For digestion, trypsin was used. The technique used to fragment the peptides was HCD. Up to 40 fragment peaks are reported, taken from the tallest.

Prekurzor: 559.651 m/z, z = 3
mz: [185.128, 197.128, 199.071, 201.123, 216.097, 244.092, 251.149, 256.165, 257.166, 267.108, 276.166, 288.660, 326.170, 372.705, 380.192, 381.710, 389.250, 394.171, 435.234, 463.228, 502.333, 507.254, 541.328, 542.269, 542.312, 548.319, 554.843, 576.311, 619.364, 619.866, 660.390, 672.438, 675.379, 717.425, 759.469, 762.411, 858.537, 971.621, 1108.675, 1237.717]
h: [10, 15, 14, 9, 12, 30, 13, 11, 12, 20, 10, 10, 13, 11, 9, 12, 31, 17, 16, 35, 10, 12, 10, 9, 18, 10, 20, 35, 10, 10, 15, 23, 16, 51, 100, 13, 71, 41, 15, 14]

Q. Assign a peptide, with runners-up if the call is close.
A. DGAPVEHLVSLGLLTR
Certainty: 0.99

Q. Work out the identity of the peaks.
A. y2 at 276.166, y3 at 389.250, y4 at 502.333, y6 at 672.438, y7 at 759.469, y8 at 858.537, y9 at 971.621, y10 at 1108.675, y10++ at 554.843, y11 at 1237.717, y11++ at 619.364, y13++ at 717.425, b3 at 244.092, y12-NH3++ at 660.390, a3 at 216.097, internal-PV at 197.128, internal-SL at 201.123, internal-HL at 251.149, internal-EH at 267.108, internal-PVE at 326.170, internal-EHL at 380.192, internal-PVEH at 463.228, internal-PVEHL at 576.311, internal-PVEHLV at 675.379, y11++ isotope at 619.866

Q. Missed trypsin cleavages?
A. Zero missed sites.